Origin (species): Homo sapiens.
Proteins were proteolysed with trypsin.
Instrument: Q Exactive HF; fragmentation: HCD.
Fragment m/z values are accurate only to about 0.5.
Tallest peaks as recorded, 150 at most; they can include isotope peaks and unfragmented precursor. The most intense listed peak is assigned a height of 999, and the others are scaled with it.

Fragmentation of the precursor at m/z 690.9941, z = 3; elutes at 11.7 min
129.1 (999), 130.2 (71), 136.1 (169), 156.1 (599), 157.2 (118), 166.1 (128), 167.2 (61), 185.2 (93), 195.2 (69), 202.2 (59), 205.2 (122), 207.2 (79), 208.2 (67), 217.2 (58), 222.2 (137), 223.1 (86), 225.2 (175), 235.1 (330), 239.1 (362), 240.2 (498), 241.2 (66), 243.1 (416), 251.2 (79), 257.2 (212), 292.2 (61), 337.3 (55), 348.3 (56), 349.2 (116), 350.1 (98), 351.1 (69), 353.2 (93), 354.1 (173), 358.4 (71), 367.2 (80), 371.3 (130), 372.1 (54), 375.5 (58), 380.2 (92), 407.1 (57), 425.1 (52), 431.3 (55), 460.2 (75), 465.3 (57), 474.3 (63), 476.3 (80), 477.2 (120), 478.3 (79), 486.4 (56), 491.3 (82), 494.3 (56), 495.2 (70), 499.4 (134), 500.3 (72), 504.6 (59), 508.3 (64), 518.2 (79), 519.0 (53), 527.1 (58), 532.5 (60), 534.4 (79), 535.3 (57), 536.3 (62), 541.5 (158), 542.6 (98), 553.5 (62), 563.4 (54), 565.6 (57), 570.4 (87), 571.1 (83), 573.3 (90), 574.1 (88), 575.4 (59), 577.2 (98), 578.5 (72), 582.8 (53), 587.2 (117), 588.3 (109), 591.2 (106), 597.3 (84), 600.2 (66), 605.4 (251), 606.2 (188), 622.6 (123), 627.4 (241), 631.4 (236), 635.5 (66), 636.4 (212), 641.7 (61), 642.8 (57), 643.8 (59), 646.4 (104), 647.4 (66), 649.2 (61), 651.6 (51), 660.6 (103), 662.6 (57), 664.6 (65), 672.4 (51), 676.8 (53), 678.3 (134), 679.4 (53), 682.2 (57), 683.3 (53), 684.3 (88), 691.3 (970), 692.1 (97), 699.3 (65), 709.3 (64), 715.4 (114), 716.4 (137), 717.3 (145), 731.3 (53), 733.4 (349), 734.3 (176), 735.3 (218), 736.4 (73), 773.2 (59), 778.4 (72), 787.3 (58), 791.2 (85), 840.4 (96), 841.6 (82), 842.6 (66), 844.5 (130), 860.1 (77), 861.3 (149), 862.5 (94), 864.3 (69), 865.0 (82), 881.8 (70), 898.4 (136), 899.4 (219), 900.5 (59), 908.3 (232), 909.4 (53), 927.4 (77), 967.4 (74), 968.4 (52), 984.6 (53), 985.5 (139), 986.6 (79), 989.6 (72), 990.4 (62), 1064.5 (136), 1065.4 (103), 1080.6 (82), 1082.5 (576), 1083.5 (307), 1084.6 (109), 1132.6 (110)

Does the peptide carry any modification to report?
None.

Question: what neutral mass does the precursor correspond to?
2069.960 Da, found by subtracting 1.00728 from the m/z and multiplying the difference by 3.

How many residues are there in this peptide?
19 amino acid residues.

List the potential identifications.
KQPHGGQQKPSYGSGYQSH, 0.99

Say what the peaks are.
y1 156.1 | y2 243.1 | y3 371.3 | y5 591.2 | y6 678.3 | y7 735.3 | y8 898.4 | y9 985.5 | y10 1082.5 | y15^2+ 791.2 | b2 257.2 | b2^2+ 129.1 | b4 491.3 | b6 605.4 | b7 733.4 | b9 989.6 | b9^2+ 495.2 | y7-18 717.3 | b2-18 239.1 | b4-17 474.3 | b7-18 715.4 | b7-17 716.4 | b3 or y3-17 354.1 | y16^3+ or y5-18 573.3 | b11^2+ or b6-18 587.2 | immonium Y 136.1 | y6 M+1 679.4 | b7 M+1 734.3 | y7 M+1 736.4 | y9 M+1 986.6 | y10 M+1 1083.5

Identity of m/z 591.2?
m/z 591.2 represents y5, namely the last 5 residues (GYQSH), charge 1+.

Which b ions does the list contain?
b2, b4, b6, b7 and b9.

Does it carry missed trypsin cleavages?
It contains 1, located after K1.